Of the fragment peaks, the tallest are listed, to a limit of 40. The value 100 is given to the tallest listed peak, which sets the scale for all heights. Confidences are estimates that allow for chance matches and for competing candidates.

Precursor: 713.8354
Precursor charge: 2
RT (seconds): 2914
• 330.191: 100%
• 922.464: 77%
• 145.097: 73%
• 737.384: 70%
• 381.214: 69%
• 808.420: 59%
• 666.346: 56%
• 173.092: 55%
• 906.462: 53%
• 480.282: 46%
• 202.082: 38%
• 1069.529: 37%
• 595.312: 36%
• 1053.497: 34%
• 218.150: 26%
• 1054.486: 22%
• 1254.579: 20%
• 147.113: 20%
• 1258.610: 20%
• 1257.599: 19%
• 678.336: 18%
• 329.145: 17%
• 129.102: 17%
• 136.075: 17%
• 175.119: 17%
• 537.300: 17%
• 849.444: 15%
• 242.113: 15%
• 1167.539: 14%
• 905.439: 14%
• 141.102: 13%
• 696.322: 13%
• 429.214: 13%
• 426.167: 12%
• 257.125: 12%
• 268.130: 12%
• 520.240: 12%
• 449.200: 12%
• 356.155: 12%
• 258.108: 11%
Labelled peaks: 147.11 (y1); 218.15 (y2); 381.21 (y3); 480.28 (y4); 595.31 (y5); 666.35 (y6); 737.38 (y7); 808.42 (y8); 922.46 (y9); 1053.50 (y10); 1167.54 (y11); 1254.58 (y12); 173.09 (b2); 129.10 (y1-18); 905.44 (y9-17); 242.11 (b3-18); 356.16 (b4-18); 145.10 (a2); 202.08 (internal SN); 257.13 (internal NAA); 258.11 (internal AAD); 329.15 (internal AAAD); 449.20 (internal ADVY); 136.08 (imm. Y)
Best hit: TASNMNAAADVYAK
ID confidence: secure, 99%
Mods: none
Theoretical neutral mass: 1425.6558 Da
Mass error: +0.3 ppm
Intensity explained: 68%
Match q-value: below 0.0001
Source protein: ESX-1 secretion-associated protein EspJ (espJ, P9WJC3)
Position in protein: 68-81
Protein's organism: Mycobacterium tuberculosis
Precursor neutral mass: 1425.656 Da
Residues the ladder does not order: T1-A2
Further peaks fit a co-eluting peptide: APSTYGGGLSVSSSR, 2+, precursor 713.35. Ions: 175.12 (y1); 520.24 (b5); 849.44 (y9); 906.46 (y10); 1069.53 (y11); 1257.60 (y13)

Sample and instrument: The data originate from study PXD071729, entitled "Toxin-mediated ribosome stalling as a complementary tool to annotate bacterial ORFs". Sampled organism(s): Mycobacterium tuberculosis H37Rv. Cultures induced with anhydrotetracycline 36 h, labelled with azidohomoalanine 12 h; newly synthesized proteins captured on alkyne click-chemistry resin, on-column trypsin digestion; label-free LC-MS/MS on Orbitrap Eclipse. Digestion: trypsin. Which instrument? Orbitrap Eclipse.